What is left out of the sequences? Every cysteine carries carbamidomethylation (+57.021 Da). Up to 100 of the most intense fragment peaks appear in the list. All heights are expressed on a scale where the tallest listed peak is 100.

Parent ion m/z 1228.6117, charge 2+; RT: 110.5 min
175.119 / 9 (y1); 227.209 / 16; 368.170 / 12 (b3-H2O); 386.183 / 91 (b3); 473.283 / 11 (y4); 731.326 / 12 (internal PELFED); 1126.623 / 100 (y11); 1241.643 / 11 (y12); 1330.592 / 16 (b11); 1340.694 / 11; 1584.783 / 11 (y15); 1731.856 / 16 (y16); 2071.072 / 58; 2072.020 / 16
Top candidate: TFHPELFEDVDPAATLAEINAR (confidence 90%)
Modified residues: none; Chemical formula: C110H166N28O36; Monoisotopic mass: 2455.2020 Da; Intensity explained: 74%; Backbone bonds with an ion: 7 of 21; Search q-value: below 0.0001; From protein: Periplasmic binding protein (Pden_2567, A1B560); Position in protein: 328-349; Order not shown by the fragments: T1-H3, P4-L6, E8-V10, P12-E18, I19-A21

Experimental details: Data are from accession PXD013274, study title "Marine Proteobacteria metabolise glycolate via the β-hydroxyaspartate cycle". The biological source of the sample is Paracoccus denitrificans PD1222. Experimental condition: strain: PD1222; material: cells; time: mid-exponential phase; extract: SDS lysate, tryptic peptides (SP3). Proteins were proteolysed with trypsin. Mass spectrometer used: Q Exactive.